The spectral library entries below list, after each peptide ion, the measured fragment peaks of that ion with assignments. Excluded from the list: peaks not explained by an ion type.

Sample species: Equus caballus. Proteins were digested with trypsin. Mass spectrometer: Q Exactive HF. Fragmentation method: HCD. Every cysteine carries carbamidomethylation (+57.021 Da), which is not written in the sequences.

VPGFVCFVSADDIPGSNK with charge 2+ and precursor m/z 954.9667
147.114 7 y(1)
155.082 9 int. PG
169.134 7 a(2)
197.129 6 b(2)
254.151 7 b(3)
261.157 7 y(2)
302.151 19 int. PGF
356.158 5 int. PGSN
373.224 25 a(4)
401.220 29 b(4)
405.212 5 y(4)
407.176 7 int. FVC
472.297 8 a(5)
484.254 9 y(5)-H2O
485.239 12 y(5)-NH3
500.291 10 b(5)
502.264 100 y(5)
561.252 7 int. PGFVC
615.351 15 y(6)
708.321 10 int. PGFVCF
730.375 6 y(7)
807.388 17 b(7)
905.432 13 y(17)++
916.444 6 y(9)
1003.473 23 y(10)
1102.550 14 y(11)
1249.612 11 y(12)
1294.590 10 b(12)
1409.643 20 y(13)
1508.719 9 y(14)
Posterior probability: 99%

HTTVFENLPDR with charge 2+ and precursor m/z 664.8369
110.072 100 immonium H
175.120 16 y(1)
211.122 6 a(2)
221.104 6 b(2)-H2O
228.135 9 int. NL
239.115 23 b(2)
614.328 5 y(5)
655.828 42 p-H2O++
890.440 14 y(7)
989.510 9 y(8)
1090.557 32 y(9)
1191.607 24 y(10)
Posterior probability: 99%

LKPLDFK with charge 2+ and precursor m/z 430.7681
70.066 11 immonium P
84.082 17 immonium K-NH3
86.097 21 immonium L/I
101.108 1 immonium K
120.082 4 immonium F
129.103 100 y(1)-H2O
130.087 2 y(1)-NH3
147.113 6 y(1)
225.161 2 b(2)-NH3
242.187 5 b(2)
294.182 16 y(2)
310.179 2 y(5)++
326.172 14 int. PLD
409.209 6 y(3)
473.242 4 int. PLDF
522.294 2 y(4)
601.337 2 y(5)-H2O
619.347 34 y(5)
Posterior probability: 98%